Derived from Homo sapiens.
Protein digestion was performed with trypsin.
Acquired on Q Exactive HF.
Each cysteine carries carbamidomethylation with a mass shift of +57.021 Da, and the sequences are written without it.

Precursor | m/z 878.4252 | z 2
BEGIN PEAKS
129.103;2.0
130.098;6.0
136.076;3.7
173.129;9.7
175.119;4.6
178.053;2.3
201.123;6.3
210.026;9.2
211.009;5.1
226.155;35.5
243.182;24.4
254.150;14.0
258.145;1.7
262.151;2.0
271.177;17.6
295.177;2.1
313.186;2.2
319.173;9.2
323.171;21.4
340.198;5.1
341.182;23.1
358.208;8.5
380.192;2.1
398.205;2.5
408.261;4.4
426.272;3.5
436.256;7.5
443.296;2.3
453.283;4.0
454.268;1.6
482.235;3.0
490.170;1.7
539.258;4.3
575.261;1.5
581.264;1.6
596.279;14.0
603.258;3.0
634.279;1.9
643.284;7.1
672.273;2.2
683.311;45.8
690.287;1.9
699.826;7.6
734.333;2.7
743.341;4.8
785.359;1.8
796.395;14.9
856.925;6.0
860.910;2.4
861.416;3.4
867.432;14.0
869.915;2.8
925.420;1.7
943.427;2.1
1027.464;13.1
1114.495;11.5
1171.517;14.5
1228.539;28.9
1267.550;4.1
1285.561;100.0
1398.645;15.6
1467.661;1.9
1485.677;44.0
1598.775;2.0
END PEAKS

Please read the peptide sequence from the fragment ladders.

The precursor's neutral mass is 1754.836 Da, given m/z 878.4252 and charge 2+.

y series, C-terminal end first, starting from the mass of water plus a proton (19.018):
y1 175.119: +156.101 = R
y2 262.151: +87.032 = S
y3 319.173: +57.022 = G
y4 482.235: +163.062 = Y
y5 539.258: +57.023 = G
y6 596.279: +57.021 = G
y7 683.311: +87.032 = S
y8 796.395: +113.084 = L/I
y9 867.432: +71.037 = A
y10 1027.464: +160.032 = C(+57.02)
y11 1114.495: +87.031 = S
y12 1171.517: +57.022 = G
y13 1228.539: +57.022 = G
y14 1285.561: +57.022 = G
y15 1398.645: +113.084 = L/I
y16 1485.677: +87.032 = S
y17 1598.775: +113.098 = L/I
Final y -> MH+: 157.07 = R(+0.98)

b ladder, read from the N-terminal end, beginning with a proton (1.007):
b ion 271.177: +270.170 = a gap of unknown composition
b ion 358.208: +87.031 = S

The spectrum matches R[Deamidated]ISIGGGSCAISGGYGSR, whose calculated mass is 1754.837 Da. The steps do not tell L from I, so the letters chosen there are not shown by the ladders.

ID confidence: strong
Fragment annotation: 130.10 a1, 136.08 Imm-Y, 173.13 internal IS-CO, 175.12 y1, 201.12 internal IS, 243.18 a2, 254.15 b2-NH3, 258.15 internal SIG, 262.15 y2, 271.18 b2, 319.17 y3, 340.20 b3-H2O, 341.18 b3-NH3, 358.21 b3, 453.28 b4-H2O, 454.27 b4-NH3, 482.24 y4, 539.26 y5, 596.28 y6, 634.28 y14-H2O 2+, 643.28 y14 2+, 683.31 y7, 699.83 y15 2+, 734.33 y16-H2O 2+, 743.34 y16 2+, 796.40 y8, 867.43 y9, 869.92 prec-NH3 2+, 943.43 b10-NH3, 1027.46 y10, 1114.50 y11, 1171.52 y12, 1228.54 y13, 1267.55 y14-H2O, 1285.56 y14, 1398.65 y15, 1467.66 y16-H2O, 1485.68 y16, 1598.78 y17